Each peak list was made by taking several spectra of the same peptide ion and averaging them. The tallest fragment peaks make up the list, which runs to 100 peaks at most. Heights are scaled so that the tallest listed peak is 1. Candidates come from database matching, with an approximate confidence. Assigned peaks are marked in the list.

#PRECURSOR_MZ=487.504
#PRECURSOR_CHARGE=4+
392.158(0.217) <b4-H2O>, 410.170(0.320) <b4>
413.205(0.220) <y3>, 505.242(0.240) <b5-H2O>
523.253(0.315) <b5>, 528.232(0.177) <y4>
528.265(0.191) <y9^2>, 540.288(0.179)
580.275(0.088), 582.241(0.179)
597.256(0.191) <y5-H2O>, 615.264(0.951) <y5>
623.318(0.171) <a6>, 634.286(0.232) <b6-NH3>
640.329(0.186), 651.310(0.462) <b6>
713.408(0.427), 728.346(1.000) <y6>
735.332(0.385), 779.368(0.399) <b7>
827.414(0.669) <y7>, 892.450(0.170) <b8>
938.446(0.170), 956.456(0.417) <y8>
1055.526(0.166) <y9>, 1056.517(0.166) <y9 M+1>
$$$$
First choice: ANHSIQQIVEVISDHEK (very strong)
Chemical formula: C83H135N25O29
Theoretical neutral mass: 1945.9858 Da
Matched intensity: 81%
Order not fixed by the main ion series: A1-S4, H15-K17

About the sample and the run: Species sampled: Zea mays. Which fragmentation method? CID.